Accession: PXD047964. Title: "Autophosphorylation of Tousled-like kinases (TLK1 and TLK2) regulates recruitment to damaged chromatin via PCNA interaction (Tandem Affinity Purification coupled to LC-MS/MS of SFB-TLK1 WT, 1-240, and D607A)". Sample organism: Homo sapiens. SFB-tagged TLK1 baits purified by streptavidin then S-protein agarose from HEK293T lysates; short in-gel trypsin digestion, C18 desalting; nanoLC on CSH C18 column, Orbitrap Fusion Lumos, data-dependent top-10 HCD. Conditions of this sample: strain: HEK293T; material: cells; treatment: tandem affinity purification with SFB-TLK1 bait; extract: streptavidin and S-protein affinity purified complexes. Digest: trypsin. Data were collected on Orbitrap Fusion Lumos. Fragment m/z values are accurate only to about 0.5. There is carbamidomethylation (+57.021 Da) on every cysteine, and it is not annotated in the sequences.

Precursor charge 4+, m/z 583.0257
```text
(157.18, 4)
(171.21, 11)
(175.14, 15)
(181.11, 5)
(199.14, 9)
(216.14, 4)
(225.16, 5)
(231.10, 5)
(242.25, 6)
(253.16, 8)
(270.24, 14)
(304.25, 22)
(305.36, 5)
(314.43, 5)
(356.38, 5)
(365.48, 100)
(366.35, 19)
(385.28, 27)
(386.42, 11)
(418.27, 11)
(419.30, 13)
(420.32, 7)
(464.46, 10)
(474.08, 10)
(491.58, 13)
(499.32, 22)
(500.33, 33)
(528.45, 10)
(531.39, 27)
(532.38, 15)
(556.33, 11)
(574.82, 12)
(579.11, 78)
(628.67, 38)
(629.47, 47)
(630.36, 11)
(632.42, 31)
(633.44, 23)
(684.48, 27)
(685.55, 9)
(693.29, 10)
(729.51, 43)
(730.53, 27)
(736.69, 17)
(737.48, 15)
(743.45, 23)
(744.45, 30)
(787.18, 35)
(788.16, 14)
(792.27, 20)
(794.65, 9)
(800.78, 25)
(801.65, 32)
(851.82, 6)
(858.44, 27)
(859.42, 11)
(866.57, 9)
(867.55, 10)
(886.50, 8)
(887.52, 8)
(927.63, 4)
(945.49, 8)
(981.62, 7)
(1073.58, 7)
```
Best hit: RIN[Deamidated]N[Deamidated]EDNSQFKDHPTLNER (moderate, 65%); else RIN[Deamidated]NEDN[Deamidated]SQFKDHPTLNER (very weak, 20%)
The peaks do not settle the modification site.
Source protein: Serine/threonine-protein kinase tousled-like 1 (TLK1, Q9UKI8) | Organism: Homo sapiens | Observed mass: 2328.074 Da
What each peak is, assuming the first: {"y1-H2O": 157.18, "y1": 175.14, "a2": 242.25, "b2": 270.24, "y2": 304.25, "y6^2": 365.48, "b3": 385.28, "y3": 418.27, "y12^3 or y8^2": 491.58, "b4": 500.33, "y4": 531.39, "y10^2": 628.67, "y5": 632.42, "y6": 729.51, "y12^2": 736.69, "b6": 744.45, "b7": 858.44, "b7 isotope": 859.42, "y7": 866.57, "b8": 945.49, "y8": 981.62, "b9": 1073.58}